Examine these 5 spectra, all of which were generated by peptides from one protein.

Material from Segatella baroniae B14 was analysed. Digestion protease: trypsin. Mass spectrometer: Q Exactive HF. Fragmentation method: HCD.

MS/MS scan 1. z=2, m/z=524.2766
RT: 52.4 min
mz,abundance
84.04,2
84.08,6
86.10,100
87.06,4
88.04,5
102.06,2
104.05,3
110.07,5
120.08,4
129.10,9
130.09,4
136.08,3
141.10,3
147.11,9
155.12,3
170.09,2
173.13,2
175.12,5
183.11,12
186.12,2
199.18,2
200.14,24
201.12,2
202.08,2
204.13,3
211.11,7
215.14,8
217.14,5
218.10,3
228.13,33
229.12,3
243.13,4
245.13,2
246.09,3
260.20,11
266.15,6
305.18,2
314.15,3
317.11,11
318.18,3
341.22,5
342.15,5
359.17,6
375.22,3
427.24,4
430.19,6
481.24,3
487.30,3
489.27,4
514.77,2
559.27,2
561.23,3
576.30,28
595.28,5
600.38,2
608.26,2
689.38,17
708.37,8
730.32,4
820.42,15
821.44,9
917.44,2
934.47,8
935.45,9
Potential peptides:
1. INMISNDLK (99%)
What each peak is:
- 84.08: immonium K-NH3
- 86.10: immonium L/I
- 87.06: immonium N
- 88.04: immonium D
- 104.05: immonium M
- 129.10: y1-H2O
- 130.09: y1-NH3
- 147.11: y1
- 173.13: internal-IS-CO
- 183.11: internal-IS-H2O
- 200.14: a2
- 201.12: internal-IS
- 202.08: internal-SN
- 211.11: b2-NH3
- 217.14: internal-MI-CO
- 218.10: internal-NM-CO
- 228.13: b2
- 229.12: internal-DL
- 245.13: internal-MI
- 246.09: internal-NM
- 260.20: y2
- 317.11: internal-SND
- 342.15: b3-NH3
- 359.17: b3
- 375.22: y3
- 430.19: internal-ISND
- 489.27: y4
- 559.27: y5-NH3
- 576.30: y5
- 689.38: y6
- 820.42: y7
- 917.44: y8-NH3
- 934.47: y8

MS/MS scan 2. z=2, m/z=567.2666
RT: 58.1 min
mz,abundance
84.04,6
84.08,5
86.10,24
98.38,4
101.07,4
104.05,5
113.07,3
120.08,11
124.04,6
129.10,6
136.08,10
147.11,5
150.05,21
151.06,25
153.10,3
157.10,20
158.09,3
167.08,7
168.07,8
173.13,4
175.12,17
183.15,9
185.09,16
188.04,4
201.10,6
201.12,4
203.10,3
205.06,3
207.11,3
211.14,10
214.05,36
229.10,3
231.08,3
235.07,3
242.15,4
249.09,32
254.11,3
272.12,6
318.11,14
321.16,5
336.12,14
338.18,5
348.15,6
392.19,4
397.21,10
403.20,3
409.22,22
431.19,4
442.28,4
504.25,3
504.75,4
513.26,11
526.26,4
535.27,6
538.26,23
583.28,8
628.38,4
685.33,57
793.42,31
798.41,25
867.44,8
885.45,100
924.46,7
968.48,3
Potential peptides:
1. TM(+15.99)SLFEAYR (99%)
What each peak is:
- 84.04: immonium E-H2O
- 86.10: immonium L/I
- 104.05: immonium M
- 120.08: immonium F
- 136.08: immonium Y
- 158.09: y1-NH3
- 173.13: internal-SL-CO
- 175.12: y1
- 185.09: b2-CH4SO
- 201.12: internal-SL
- 231.08: b2-H2O
- 235.07: internal-M(+15.99)S
- 249.09: b2
- 272.12: b3-CH4SO
- 318.11: b3-H2O
- 321.16: y2-NH3
- 336.12: b3
- 338.18: y2
- 348.15: internal-FEA
- 392.19: y3-NH3
- 409.22: y3
- 431.19: b4-H2O
- 535.27: precursor-CH4SO++
- 538.26: y4
- 685.33: y5
- 798.41: y6
- 867.44: y7-H2O
- 885.45: y7
- 968.48: y8-CH4SO

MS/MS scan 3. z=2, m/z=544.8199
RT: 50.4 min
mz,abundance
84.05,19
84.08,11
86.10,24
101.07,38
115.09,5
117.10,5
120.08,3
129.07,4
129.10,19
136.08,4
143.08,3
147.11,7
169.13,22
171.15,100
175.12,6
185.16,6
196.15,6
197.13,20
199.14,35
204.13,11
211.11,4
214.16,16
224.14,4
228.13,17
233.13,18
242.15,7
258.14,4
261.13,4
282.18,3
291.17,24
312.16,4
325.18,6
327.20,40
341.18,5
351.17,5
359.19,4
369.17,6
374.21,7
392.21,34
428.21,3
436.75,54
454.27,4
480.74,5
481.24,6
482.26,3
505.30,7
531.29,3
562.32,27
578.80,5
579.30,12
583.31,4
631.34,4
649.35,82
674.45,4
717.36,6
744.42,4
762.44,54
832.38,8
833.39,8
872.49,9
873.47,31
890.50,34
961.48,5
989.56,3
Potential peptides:
1. VVQISGLTSGK (99%)
What each peak is:
- 84.05: immonium Q-NH3
- 84.08: immonium K-NH3
- 86.10: immonium L/I
- 101.07: immonium Q
- 129.10: y1-H2O
- 147.11: y1
- 171.15: a2
- 199.14: b2
- 204.13: y2
- 214.16: internal-QI-CO
- 228.13: internal-VQ
- 242.15: internal-QI
- 258.14: internal-ISG
- 291.17: y3
- 325.18: y7++
- 327.20: b3
- 359.19: internal-SGLT
- 392.21: y4
- 436.75: y9-H2O++
- 505.30: y5
- 562.32: y6
- 631.34: y7-H2O
- 649.35: y7
- 762.44: y8
- 872.49: y9-H2O
- 873.47: y9-NH3
- 890.50: y9
- 989.56: y10
Likely co-fragmented peptide: M(+15.99)IIVPVKDGENIER (3+), giving y1 175.12, b2 261.13, b3 374.21, y4 531.29, y6 717.36, y7 832.38

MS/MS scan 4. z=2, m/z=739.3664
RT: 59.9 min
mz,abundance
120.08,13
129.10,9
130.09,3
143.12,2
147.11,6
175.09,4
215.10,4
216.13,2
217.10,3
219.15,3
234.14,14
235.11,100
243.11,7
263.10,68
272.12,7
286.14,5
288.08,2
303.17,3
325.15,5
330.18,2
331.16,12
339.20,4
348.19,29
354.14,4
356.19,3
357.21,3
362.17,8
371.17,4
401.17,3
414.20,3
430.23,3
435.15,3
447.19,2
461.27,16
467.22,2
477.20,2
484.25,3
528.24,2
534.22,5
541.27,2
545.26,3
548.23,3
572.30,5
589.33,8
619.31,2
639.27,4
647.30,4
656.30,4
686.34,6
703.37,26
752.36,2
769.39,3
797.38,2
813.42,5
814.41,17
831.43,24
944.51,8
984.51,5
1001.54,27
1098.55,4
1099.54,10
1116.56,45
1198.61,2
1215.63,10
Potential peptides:
1. DFVDGLQNQINSK (99%)
What each peak is:
- 120.08: immonium F
- 129.10: y1-H2O
- 130.09: y1-NH3
- 147.11: y1
- 215.10: internal-VD
- 216.13: y2-H2O
- 234.14: y2
- 235.11: a2
- 243.11: internal-QN
- 263.10: b2
- 272.12: internal-VDG
- 286.14: internal-DGL
- 330.18: y3-H2O
- 331.16: y3-NH3
- 348.19: y3
- 356.19: internal-LQN
- 362.17: b3
- 371.17: internal-QNQ
- 414.20: internal-DGLQ
- 461.27: y4
- 477.20: b4
- 484.25: internal-LQNQ
- 534.22: b5
- 572.30: y5-NH3
- 589.33: y5
- 619.31: a6
- 647.30: b6
- 686.34: y6-NH3
- 703.37: y6
- 813.42: y7-H2O
- 814.41: y7-NH3
- 831.43: y7
- 944.51: y8
- 984.51: y9-NH3
- 1001.54: y9
- 1098.55: y10-H2O
- 1099.54: y10-NH3
- 1116.56: y10
- 1198.61: y11-NH3
- 1215.63: y11

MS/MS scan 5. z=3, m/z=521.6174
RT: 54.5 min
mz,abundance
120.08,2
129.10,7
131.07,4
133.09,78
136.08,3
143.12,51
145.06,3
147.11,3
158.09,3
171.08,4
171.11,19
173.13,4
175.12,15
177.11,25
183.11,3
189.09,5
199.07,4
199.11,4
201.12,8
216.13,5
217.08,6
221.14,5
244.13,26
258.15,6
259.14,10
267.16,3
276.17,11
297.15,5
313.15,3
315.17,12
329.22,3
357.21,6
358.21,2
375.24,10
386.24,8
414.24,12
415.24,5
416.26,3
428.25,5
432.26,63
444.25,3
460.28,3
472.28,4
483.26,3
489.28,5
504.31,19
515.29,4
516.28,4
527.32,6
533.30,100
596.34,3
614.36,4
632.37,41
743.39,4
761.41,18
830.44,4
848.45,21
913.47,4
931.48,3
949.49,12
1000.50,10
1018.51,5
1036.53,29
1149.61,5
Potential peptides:
1. AVSGVISTSEVTGVTR (99%)
What each peak is:
- 143.12: a2
- 145.06: internal-SG
- 158.09: y1-NH3
- 171.08: internal-ST-H2O
- 171.11: b2
- 173.13: internal-IS-CO
- 175.12: y1
- 183.11: internal-IS-H2O
- 189.09: internal-ST
- 199.07: internal-SE-H2O
- 201.12: internal-IS
- 217.08: internal-SE
- 244.13: internal-VSG
- 258.15: b3
- 259.14: y2-NH3
- 267.16: y5++
- 276.17: y2
- 297.15: b4-H2O
- 315.17: b4
- 357.21: internal-SGVI
- 358.21: y3-NH3
- 375.24: y3
- 386.24: a5
- 414.24: b5
- 432.26: y4
- 515.29: y5-H2O
- 516.28: y5-NH3
- 527.32: b6
- 533.30: y5
- 596.34: b7-H2O
- 632.37: y6
- 761.41: y7
- 830.44: y8-H2O
- 848.45: y8
- 913.47: b10-H2O
- 949.49: y9
- 1018.51: y10-H2O
- 1036.53: y10
- 1149.61: y11

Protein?
Putative lipoprotein (PBR_1964, D8DWD4).

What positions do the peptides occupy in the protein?
TMSLFEAYR (41-49), AVSGVISTSEVTGVTR (213-228), INMISNDLK (407-415), DFVDGLQNQINSK (452-464), VVQISGLTSGK (602-612).

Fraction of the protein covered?
58 of its 637 residues (9%).